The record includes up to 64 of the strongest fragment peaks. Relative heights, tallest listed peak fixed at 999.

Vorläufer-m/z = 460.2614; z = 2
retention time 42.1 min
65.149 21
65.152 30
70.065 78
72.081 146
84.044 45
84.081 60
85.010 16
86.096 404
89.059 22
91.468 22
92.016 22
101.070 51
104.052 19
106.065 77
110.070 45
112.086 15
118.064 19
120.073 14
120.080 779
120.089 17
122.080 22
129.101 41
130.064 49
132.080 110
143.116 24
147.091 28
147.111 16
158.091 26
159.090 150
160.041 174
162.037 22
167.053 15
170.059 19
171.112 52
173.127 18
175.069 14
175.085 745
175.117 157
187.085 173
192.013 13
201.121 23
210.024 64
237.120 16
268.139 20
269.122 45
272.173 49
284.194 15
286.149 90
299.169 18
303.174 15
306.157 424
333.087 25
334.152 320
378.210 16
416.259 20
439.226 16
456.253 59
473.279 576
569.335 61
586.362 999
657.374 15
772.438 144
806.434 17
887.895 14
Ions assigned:
y(1) +R: 175.117
y(2) +Q: 303.174
y(3) +L: 416.259
y(4) +G: 473.279
y(5) +I: 586.362
y(6) +W: 772.438
b(2) +FW: 334.152
y(1)-NH3: 158.091
y(2)-NH3: 286.149
y(4)-NH3: 456.253
y(5)-NH3: 569.335
y(6)-NH3^2: 378.210
a(2): 306.157
IG-CO internal: 143.116
IG internal: 171.112
IGL internal: 284.194
GLQ internal: 299.169
immonium Q-NH3: 84.044
immonium L/I: 86.096
immonium Q: 101.070
immonium R-NH3: 112.086
immonium F: 120.080
immonium W: 159.090
Peptide: FWIGLQR - 99%
Mods: none
Formula: C45H66N12O9
Calculated mass: 918.5076 Da
Error: +0.7 ppm
Share of listed intensity explained: 65%
Bond coverage: 6 of 6
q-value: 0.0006
Protein match: Complement component C1q receptor (CD93, Q9NPY3)
Residues: 93-99
Species: Homo sapiens
Observed mass: 918.508 Da
Order not fixed by the main ion series: none

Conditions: Species of origin: Homo sapiens. Conditions of this sample: material: urine; time: within 72 hours of birth; extract: MStern Blotting tryptic digest. The digest was prepared with trypsin. Setup: Q Exactive, HCD.